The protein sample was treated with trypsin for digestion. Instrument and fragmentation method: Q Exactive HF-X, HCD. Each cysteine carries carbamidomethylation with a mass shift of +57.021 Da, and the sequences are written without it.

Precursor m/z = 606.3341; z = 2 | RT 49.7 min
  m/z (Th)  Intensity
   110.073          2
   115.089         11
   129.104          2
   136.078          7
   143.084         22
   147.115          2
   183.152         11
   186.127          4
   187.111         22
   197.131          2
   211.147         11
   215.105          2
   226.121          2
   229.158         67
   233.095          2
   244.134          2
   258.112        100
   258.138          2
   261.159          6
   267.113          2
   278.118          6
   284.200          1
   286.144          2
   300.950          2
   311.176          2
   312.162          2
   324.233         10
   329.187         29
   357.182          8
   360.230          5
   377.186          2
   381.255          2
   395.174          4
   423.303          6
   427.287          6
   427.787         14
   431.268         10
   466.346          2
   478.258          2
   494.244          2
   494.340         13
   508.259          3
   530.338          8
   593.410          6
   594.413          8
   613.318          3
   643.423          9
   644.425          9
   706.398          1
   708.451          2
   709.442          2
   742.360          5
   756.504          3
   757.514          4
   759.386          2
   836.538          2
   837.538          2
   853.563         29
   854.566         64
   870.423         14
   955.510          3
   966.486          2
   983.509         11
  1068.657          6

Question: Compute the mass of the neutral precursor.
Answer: 1210.654 Da, i.e. (m/z − 1.00728) × 2.

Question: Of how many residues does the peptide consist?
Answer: A total of 10 residues.

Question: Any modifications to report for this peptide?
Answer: No, none.

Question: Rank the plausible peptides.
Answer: YNVVHEQLPL, probability 0.99

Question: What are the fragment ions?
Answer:
- Imm-H, 110.073
- Imm-Y, 136.078
- y2-H2O, 211.147
- y2, 229.158
- b2, 278.118
- y3-H2O, 324.233
- b3, 377.186
- b5, 613.318
- b6, 742.360
- b7, 870.423
- a8, 955.510
- b8-NH3, 966.486
- b8, 983.509
Apparently also in the isolation window: AADVPIIVAVNK [z=2] - b2 143.084, y1 147.115, b3 258.112, y2 261.159, b4 357.182, y3 360.230, y4 431.268, y5 530.338, y6 643.423, y7 756.504, y8 853.563